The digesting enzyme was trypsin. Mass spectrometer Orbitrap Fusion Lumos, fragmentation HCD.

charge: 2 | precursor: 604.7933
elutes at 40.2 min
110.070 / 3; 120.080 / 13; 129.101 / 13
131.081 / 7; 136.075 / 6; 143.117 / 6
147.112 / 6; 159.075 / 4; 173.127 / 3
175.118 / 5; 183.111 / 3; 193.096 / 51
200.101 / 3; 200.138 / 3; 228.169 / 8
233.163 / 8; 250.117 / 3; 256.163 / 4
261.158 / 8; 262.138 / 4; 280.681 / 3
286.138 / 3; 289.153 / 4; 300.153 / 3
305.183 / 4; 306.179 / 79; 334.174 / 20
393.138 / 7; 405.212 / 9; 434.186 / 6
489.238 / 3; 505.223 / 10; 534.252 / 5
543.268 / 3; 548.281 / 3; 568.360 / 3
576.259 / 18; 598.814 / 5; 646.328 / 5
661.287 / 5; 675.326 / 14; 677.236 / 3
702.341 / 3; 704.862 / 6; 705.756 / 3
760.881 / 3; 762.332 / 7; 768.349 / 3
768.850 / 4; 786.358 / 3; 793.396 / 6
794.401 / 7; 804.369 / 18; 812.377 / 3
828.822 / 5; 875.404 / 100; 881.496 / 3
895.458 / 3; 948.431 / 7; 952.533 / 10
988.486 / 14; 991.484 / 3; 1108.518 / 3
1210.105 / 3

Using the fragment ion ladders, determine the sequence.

The precursor at m/z 604.7933 with charge 2+ has a neutral mass of 1207.572 Da.

Reading from the C-terminal end, the y series starts at water plus a proton (19.018):
y1 147.112: +128.094 = K
y2 262.138: +115.026 = D
y4 434.186: +172.048 = a gap that may be D + G (this step gives no order)
y5 505.223: +71.037 = A
y6 576.259: +71.036 = A
y7 675.326: +99.067 = V
y8 804.369: +129.043 = E
y9 875.404: +71.035 = A
y10 988.486: +113.082 = L/I
Remainder from the last y ion to MH+: 220.09 = Y with the terminal +57.02

Beginning at a proton (1.007), read the b ions from the N-terminus:
b2 334.174: +333.167 = a gap that may be F + W (this step gives no order)
b3 405.212: +71.038 = A
b4 534.252: +129.040 = E

These singly charged ions give only part of the sequence: (+57.02)-YLAEVAA[gap 172.048]DK. L is written for L/I.

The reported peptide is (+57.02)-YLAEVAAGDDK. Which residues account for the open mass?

172.048 = GD (calculated 172.048)
Total: 1207.572 Da calculated, 1207.572 Da from the precursor.

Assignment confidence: probable
Ion assignments: {"y(1)-H2O": 129.101, "imm Y": 136.075, "y(1)": 147.112, "a(1)": 193.096, "internal AAG": 200.101, "y(2)": 262.138, "internal AEV": 300.153, "a(2)": 306.179, "b(2)": 334.174, "b(3)": 405.212, "y(4)": 434.186, "y(5)": 505.223, "b(4)": 534.252, "y(6)": 576.259, "y(7)": 675.326, "y(8)-H2O": 786.358, "y(8)": 804.369, "y(9)": 875.404, "y(10)": 988.486}